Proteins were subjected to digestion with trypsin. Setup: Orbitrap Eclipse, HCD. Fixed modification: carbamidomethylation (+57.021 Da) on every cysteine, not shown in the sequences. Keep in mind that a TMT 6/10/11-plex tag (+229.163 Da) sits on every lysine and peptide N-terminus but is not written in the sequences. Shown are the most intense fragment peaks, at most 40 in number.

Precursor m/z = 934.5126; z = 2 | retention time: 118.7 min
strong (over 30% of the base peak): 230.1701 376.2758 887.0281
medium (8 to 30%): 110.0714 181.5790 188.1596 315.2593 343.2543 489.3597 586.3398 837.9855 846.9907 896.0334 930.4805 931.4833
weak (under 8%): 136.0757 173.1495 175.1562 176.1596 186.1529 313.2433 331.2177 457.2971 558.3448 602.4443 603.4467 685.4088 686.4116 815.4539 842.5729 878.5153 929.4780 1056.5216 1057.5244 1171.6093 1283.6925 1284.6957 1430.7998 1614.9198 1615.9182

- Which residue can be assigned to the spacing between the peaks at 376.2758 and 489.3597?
  Gap 113.0839: leucine or isoleucine (L/I), residue mass 113.0841.

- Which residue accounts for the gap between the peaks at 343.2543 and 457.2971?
  Delta = 114.0428; match: asparagine (N) (residue mass 114.0429).

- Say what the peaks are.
  230.1701: cleaved tag, 376.2758: y1, 586.3398: b3, 343.2543: b1, 315.2593: a1, 489.3597: y2, 457.2971: b2, 558.3448: a3, 929.4780: b6, 685.4088: b4, 602.4443: y3

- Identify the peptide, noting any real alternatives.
  1) INEVEDGS(ph)LLLK, 99%

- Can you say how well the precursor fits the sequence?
  m/z calculated: 934.5127. Resulting error: -0.2 ppm.

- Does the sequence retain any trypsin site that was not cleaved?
  No missed cleavages.

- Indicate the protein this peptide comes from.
  U4/U6.U5 tri-snRNP-associated protein 2, putative (PF3D7_1317000, Q8I6Z8), residues 38 to 49.

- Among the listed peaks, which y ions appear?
  y1, y2 and y3.